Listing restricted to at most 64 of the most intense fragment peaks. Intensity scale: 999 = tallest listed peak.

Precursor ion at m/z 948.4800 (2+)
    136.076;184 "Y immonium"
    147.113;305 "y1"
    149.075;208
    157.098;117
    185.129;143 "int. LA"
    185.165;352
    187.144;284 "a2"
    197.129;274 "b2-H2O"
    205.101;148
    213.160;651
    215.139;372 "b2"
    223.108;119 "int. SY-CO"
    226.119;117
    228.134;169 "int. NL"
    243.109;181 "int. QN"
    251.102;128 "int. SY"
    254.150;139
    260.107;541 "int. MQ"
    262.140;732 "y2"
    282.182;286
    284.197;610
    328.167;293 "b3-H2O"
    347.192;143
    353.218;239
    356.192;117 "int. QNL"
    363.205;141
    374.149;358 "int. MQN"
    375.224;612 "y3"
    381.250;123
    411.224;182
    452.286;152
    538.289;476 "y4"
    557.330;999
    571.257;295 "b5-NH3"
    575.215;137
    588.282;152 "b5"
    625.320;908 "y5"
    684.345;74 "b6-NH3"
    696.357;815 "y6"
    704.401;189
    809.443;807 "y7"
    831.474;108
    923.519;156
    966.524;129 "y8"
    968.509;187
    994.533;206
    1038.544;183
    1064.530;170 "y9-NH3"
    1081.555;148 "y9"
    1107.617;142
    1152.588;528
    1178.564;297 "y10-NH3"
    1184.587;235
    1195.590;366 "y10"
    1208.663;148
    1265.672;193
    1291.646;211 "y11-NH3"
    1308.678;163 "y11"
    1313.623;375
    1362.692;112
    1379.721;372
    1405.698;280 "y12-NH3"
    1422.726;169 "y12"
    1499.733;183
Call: ITMQNLNDR[Deamidated]LASYLDK
ID confidence: confident
Monoisotopic mass: 1894.9459 Da
Error: -0.2 ppm
Intensity explained: 56%
Observed mass: 1894.945 Da

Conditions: Sample source (organism): Homo sapiens. Sample details: material: colon mucosa biopsy (sigmoid); clinical group: healthy control; method: nanoLC C18, Q Exactive Plus, positive DDA, label-free. Protein cleavage by trypsin. These are HCD spectra.